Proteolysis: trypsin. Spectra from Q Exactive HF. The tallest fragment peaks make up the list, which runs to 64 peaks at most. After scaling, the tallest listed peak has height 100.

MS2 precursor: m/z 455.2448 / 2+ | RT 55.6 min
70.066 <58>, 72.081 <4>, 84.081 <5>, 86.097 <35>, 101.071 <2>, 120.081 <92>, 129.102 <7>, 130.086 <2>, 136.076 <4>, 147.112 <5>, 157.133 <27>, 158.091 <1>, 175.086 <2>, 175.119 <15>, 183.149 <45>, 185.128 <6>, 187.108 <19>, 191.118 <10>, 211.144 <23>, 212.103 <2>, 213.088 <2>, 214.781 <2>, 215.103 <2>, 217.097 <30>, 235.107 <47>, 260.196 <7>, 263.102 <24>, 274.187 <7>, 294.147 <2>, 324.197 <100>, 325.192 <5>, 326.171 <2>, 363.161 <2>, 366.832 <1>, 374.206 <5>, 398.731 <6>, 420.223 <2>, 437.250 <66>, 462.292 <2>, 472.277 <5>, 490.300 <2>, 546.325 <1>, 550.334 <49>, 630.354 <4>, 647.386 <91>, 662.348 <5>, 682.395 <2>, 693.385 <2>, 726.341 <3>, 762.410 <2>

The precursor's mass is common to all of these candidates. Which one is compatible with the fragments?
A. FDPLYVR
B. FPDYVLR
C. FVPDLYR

A, i.e. FDPLYVR. b and y ion matches: 8 for A, 3 for B and 2 for C.

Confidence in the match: almost certain
Ions assigned:
175.119 → y1+
274.187 → y2+
437.250 → y3+
550.334 → y4+
647.386 → y5+
324.197 → y5++
762.410 → y6+
263.102 → b2+
158.091 → y1-NH3+
420.223 → y3-NH3+
630.354 → y5-NH3+
235.107 → a2+
183.149 → internal PL-CO
211.144 → internal PL
213.088 → internal DP
326.171 → internal DPL
374.206 → internal PLY
70.066 → Imm-P
72.081 → Imm-V
86.097 → Imm-L/I
120.081 → Imm-F
136.076 → Imm-Y